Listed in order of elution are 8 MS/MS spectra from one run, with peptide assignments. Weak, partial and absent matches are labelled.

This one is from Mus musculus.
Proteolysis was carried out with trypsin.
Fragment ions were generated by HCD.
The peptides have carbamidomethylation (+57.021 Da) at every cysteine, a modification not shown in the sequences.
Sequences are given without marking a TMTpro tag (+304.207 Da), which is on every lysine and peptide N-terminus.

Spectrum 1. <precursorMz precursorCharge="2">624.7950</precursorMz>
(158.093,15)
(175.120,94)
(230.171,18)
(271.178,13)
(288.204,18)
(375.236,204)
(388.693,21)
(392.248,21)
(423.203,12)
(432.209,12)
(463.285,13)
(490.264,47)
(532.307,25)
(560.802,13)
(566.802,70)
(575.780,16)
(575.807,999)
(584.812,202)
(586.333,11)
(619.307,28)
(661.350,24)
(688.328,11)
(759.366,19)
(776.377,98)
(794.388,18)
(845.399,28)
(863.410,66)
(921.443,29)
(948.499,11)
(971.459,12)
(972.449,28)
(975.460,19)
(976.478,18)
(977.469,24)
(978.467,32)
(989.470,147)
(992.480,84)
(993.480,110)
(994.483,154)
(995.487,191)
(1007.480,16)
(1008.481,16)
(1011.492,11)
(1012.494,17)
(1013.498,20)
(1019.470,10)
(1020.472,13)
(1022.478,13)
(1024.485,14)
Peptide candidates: {"SAS(ph)EDSIR": "99%"}
Chemical formula: C41[13C]7H83N12[15N]2O22P
Calculated monoisotopic mass: 1247.5720 Da
Precursor error: +2.8 ppm
Fragment ions: {"575.807": "prec-H3PO4++", "375.236": "y3", "776.377": "b5-H3PO4", "175.120": "y1", "863.410": "b6-H3PO4", "490.264": "y4", "619.307": "y5", "532.307": "b3-H3PO4", "661.350": "b4-H3PO4", "392.248": "b1", "759.366": "y7-H3PO4", "288.204": "y2", "158.093": "y1-NH3", "463.285": "b2", "271.178": "y2-NH3", "688.328": "y6-H3PO4"}

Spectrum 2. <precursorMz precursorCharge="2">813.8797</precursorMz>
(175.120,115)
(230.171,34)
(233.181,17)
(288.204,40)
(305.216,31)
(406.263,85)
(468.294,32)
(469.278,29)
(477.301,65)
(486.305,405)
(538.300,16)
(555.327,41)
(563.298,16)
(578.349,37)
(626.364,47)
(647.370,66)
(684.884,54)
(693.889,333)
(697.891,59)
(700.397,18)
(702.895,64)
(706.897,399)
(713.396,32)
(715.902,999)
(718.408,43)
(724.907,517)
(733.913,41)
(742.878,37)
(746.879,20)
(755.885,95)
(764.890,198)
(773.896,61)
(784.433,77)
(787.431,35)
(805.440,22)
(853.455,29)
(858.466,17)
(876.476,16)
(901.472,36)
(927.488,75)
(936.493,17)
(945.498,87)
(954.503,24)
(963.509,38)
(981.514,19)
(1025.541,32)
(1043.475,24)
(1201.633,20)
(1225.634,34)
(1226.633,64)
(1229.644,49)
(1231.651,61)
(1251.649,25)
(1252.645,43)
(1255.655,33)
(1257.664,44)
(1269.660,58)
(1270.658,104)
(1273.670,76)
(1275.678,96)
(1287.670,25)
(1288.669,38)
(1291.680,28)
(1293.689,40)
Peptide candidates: {"TATS(ph)ASAS(ph)PTLR": "98%"}
Chemical formula: C55[13C]7H110N16[15N]2O28P2
Calculated monoisotopic mass: 1625.7388 Da
Precursor error: +3.7 ppm
Fragment ions: {"486.305": "y4", "764.890": "prec-H3PO4++", "175.120": "y1", "406.263": "b1", "784.433": "y8-H3PO4", "647.370": "b4-H3PO4", "477.301": "b2", "626.364": "y6-H3PO4", "718.408": "b5-H3PO4", "555.327": "y5-H3PO4", "288.204": "y2", "578.349": "b3", "713.396": "y7-H3PO4", "468.294": "y4-H2O", "305.216": "intact tag", "469.278": "y4-NH3", "1043.475": "b8-H3PO4", "805.440": "b6-H3PO4", "876.476": "b7-H3PO4"}

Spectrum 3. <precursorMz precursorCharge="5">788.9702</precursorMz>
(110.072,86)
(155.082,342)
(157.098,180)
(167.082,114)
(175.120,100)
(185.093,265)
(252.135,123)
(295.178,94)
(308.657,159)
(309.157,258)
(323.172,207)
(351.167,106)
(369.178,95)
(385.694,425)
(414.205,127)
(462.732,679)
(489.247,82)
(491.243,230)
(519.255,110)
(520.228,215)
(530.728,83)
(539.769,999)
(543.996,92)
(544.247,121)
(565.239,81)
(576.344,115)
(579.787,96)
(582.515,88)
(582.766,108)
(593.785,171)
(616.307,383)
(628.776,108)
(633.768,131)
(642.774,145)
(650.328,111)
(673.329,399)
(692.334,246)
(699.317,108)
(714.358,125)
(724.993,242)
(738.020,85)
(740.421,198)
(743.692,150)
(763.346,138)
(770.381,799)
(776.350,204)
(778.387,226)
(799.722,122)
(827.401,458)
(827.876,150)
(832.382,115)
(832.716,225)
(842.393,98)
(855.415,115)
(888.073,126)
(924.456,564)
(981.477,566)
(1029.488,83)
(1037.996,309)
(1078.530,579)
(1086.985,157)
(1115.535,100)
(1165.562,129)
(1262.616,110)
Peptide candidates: {"RDS(ph)DMASHIQQPGGHGNPGPAPSPSPGPGPGPGASER": "60%", "RDSDMAS(ph)HIQQPGGHGNPGPAPSPSPGPGPGPGASER": "35%"}
Positional isomers that this scan does not fully resolve.
Fragment ions (top candidate): {"539.769": "y12++", "770.381": "y8", "462.732": "y10++", "1078.530": "y12", "981.477": "y11", "924.456": "y10", "827.401": "y9", "385.694": "y8++", "673.329": "y7", "616.307": "y6", "155.082": "internal PG", "1037.996": "b17-H3PO4++", "185.093": "internal PS", "309.157": "internal PGPG", "724.993": "b17+++", "491.243": "y11++", "778.387": "b11-H3PO4++", "832.716": "b21+++ isotope", "520.228": "internal PGGHGN", "323.172": "internal PGPA", "776.350": "b19+++", "157.098": "internal PS-CO", "593.785": "b8-H3PO4++", "308.657": "y6++", "1086.985": "b17++", "642.774": "b8++", "763.346": "b10++", "633.768": "b8-H2O++", "1165.562": "y13", "414.205": "y9++", "714.358": "b10-H3PO4++", "252.135": "internal PGP", "832.382": "b21+++", "576.344": "b2", "167.082": "internal PS-H2O", "650.328": "b9-H3PO4++", "519.255": "y5", "1262.616": "y14", "699.317": "b9++", "175.120": "y1", "369.178": "internal PSPS", "110.072": "imm. H", "530.728": "b6++", "565.239": "b7-H2O++"}

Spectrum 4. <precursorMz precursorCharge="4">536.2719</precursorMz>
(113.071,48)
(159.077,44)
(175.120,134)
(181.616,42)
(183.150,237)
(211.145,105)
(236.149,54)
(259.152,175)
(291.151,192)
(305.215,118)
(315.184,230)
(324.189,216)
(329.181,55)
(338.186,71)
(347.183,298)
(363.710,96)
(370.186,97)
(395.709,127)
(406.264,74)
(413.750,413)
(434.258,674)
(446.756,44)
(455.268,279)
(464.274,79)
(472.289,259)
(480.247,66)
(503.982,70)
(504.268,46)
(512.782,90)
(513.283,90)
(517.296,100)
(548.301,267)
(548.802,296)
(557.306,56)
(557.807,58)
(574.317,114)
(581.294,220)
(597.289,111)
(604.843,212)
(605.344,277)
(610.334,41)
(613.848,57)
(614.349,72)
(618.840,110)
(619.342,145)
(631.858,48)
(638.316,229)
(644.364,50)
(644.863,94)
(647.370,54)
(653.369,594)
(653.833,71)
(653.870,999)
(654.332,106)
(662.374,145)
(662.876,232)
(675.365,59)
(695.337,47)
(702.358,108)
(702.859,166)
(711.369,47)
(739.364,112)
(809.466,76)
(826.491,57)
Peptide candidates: {"EM(ox)GTPLADT(ph)PTRPVTR": "99%"}
Chemical formula: C81[13C]7H150N23[15N]2O32PS
Calculated monoisotopic mass: 2141.0513 Da
Precursor error: +3.4 ppm
Fragment ions: {"434.258": "b1", "653.369": "y12-H3PO4++", "413.750": "y7++", "548.802": "y10-H3PO4++ isotope", "605.344": "y11-H3PO4++ isotope", "548.301": "y10-H3PO4++", "472.289": "y4", "638.316": "b3", "581.294": "b2", "604.843": "y11-H3PO4++", "702.859": "y12++ isotope", "175.120": "y1", "305.215": "intact tag", "574.317": "b3-CH4SO", "739.364": "b4", "597.289": "y10++", "702.358": "y12++", "654.332": "y11++ isotope", "517.296": "b2-CH4SO", "512.782": "y9-H3PO4++", "513.283": "y9-H3PO4++ isotope", "809.466": "y7-NH3", "406.264": "a1", "653.833": "y11++", "675.365": "b4-CH4SO", "826.491": "y7", "711.369": "a4"}

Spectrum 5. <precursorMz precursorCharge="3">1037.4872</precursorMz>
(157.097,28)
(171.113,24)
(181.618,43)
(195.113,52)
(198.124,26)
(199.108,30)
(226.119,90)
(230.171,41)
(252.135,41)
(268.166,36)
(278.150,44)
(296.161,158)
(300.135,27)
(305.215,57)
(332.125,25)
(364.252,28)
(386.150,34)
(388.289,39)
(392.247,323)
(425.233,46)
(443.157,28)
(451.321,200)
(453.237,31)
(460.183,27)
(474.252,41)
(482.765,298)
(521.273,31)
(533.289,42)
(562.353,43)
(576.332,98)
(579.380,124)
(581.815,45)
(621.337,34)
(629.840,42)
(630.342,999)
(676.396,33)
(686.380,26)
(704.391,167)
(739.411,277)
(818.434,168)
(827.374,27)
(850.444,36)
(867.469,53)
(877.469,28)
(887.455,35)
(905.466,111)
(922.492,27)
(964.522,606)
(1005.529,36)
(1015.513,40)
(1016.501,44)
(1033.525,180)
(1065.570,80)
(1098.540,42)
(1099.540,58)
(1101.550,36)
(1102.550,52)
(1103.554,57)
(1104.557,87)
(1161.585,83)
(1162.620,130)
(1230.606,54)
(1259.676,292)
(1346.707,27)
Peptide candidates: {"SPSQNSQQS(ph)FDSSSPPTPQCQK": "65%", "SPSQNSQQSFDS(ph)SSPPTPQCQK": "15%", "SPSQNSQQSFDSS(ph)SPPTPQCQK": "10%", "SPSQNSQQSFDSSS(ph)PPTPQCQK": "5%"}
Positional isomers that this scan does not fully resolve.
Fragment ions (top candidate): {"630.342": "y8++", "964.522": "y5", "392.247": "b1", "482.765": "y5++", "1259.676": "y8", "739.411": "y3", "451.321": "y1", "1033.525": "b7", "818.434": "b5", "704.391": "b4", "296.161": "internal PPT", "1162.620": "y7", "579.380": "y2", "905.466": "b6", "576.332": "b3", "226.119": "internal PQ", "1161.585": "b8", "1065.570": "y6", "305.215": "intact tag", "1230.606": "b9-H3PO4", "867.469": "y4", "195.113": "internal PP", "581.815": "y7++", "1016.501": "b7-NH3", "278.150": "internal PPT-H2O", "562.353": "y2-NH3", "533.289": "y6++", "474.252": "y5-NH3++", "1015.513": "b7-H2O", "1005.529": "a7", "850.444": "y4-NH3", "887.455": "b6-H2O", "386.150": "internal PQC", "621.337": "y8-H2O++", "676.396": "a4", "521.273": "internal PPTPQ", "199.108": "internal PT", "364.252": "a1", "877.469": "a6", "1346.707": "y9", "198.124": "internal PQ-CO", "686.380": "b4-H2O", "171.113": "internal PT-CO"}

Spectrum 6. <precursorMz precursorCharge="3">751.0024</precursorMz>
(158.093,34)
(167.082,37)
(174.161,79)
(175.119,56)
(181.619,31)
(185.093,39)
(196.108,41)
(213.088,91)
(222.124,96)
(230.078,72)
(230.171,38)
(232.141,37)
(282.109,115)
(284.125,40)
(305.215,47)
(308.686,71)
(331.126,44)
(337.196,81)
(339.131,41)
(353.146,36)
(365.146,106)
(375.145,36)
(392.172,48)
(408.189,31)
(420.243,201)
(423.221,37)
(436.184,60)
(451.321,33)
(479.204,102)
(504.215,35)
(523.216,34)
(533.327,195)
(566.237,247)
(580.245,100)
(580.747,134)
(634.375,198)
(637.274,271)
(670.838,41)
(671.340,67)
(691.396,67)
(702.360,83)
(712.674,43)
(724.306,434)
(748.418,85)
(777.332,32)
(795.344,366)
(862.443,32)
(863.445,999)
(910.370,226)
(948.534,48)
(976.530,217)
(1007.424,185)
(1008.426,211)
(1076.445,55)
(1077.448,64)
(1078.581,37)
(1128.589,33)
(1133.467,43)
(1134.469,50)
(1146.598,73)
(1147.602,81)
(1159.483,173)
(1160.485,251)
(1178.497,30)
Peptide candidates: {"DLTGGDLTS(ph)PDASASSCGR": "95%"}
Chemical formula: C80[13C]7H145N24[15N]2O39PS
Calculated monoisotopic mass: 2249.9796 Da
Precursor error: +2.6 ppm
Fragment ions: {"863.445": "b6", "724.306": "y7", "795.344": "y8", "637.274": "y6", "566.237": "y5", "910.370": "y9", "976.530": "b7", "1008.426": "y10 isotope", "420.243": "b1", "634.375": "b3", "533.327": "b2", "1007.424": "y10", "479.204": "y4", "213.088": "internal PD", "748.418": "b5", "1147.602": "b9-H3PO4 isotope", "1146.598": "b9-H3PO4", "230.078": "internal GGD", "691.396": "b4", "1077.448": "y11-H3PO4 isotope", "175.119": "y1", "1076.445": "y11-H3PO4", "948.534": "a7", "392.172": "y3", "305.215": "intact tag", "331.126": "internal TGGD", "284.125": "internal PDA", "185.093": "internal PD-CO", "232.141": "y2", "375.145": "y3-NH3", "504.215": "y10++", "158.093": "y1-NH3", "777.332": "y8-H2O"}

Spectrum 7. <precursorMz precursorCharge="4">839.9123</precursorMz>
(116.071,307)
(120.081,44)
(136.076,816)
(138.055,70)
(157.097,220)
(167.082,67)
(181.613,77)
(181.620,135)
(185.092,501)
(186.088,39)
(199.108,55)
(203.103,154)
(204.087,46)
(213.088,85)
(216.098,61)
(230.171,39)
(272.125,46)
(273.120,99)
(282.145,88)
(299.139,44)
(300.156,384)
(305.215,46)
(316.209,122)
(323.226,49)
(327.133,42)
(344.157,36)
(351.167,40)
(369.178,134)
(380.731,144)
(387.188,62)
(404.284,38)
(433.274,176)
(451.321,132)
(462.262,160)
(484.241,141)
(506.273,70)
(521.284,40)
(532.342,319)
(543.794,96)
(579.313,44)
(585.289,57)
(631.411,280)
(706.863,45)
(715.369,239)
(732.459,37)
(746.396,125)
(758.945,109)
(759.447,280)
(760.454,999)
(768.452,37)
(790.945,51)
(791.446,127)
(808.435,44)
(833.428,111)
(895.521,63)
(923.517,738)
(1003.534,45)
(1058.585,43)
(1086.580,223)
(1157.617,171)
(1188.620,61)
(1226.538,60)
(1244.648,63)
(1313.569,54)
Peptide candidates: {"QVVEYYASQGIS(ph)PGAPRPSTPAMTPSPSP": "60%", "QVVEYYASQGISPGAPRPST(ph)PAMTPSPSP": "25%", "QVVEYYASQGISPGAPRPS(ph)TPAMTPSPSP": "10%"}
Positional isomers that this scan does not fully resolve.
Fragment ions (top candidate): {"760.454": "b4", "136.076": "imm. Y", "923.517": "b5", "185.092": "y2-H2O", "300.156": "y3", "532.342": "b2", "116.071": "y1", "631.411": "b3", "1086.580": "b6", "433.274": "b1", "1157.617": "b7", "203.103": "y2", "484.241": "y5", "369.178": "y4-H2O", "273.120": "internal SQG", "282.145": "y3-H2O", "895.521": "a5", "1244.648": "b8", "387.188": "y4", "216.098": "internal SQ", "585.289": "y6", "199.108": "internal TP", "272.125": "internal SPS", "305.215": "intact tag", "299.139": "internal YY-CO", "1058.585": "a6", "327.133": "internal YY", "186.088": "internal QG", "732.459": "a4", "344.157": "internal ASQG"}

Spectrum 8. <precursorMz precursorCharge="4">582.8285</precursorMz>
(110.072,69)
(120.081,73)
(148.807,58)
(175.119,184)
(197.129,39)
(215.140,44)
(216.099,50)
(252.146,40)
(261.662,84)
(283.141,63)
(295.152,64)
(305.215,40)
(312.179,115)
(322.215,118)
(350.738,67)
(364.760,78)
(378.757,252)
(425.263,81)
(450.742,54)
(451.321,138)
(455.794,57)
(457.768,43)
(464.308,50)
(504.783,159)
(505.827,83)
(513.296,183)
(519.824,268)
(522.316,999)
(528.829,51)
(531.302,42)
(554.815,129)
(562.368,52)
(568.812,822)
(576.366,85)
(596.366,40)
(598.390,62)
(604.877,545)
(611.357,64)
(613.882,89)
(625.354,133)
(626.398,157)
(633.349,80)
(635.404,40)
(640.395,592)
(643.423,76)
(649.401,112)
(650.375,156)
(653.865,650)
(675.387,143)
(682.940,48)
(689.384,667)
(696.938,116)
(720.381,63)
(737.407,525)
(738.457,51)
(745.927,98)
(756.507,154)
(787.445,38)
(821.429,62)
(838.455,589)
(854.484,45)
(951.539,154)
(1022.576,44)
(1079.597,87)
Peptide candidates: {"RLS(ph)LPGQLGALTSQPLHR": "99%"}
Chemical formula: C93[13C]7H172N29[15N]2O30P
Calculated monoisotopic mass: 2327.2800 Da
Precursor error: +2.1 ppm
Fragment ions: {"522.316": "y4", "568.812": "b7++", "689.384": "b10++", "653.865": "b9++", "640.395": "b10-H3PO4++", "838.455": "y7", "604.877": "b9-H3PO4++", "737.407": "y6", "519.824": "b7-H3PO4++", "378.757": "b4-H3PO4++", "175.119": "y1", "504.783": "b6++", "650.375": "y5", "756.507": "b4-H3PO4", "951.539": "b5", "625.354": "b8++", "322.215": "b3-H3PO4++", "696.938": "b11-H3PO4++", "312.179": "y2", "745.927": "b11++", "1079.597": "y10", "576.366": "b8-H3PO4++", "261.662": "y4++", "425.263": "y3", "633.349": "y5-NH3", "643.423": "b3-H3PO4", "110.072": "imm. H", "295.152": "y2-NH3", "283.141": "internal PGQ", "720.381": "y6-NH3", "821.429": "y7-NH3", "455.794": "b6-H3PO4++", "216.099": "internal SQ", "854.484": "b4", "1022.576": "y9", "215.140": "internal LT", "531.302": "y10-H2O++", "305.215": "intact tag", "197.129": "internal LT-H2O", "787.445": "b12-H2O++"}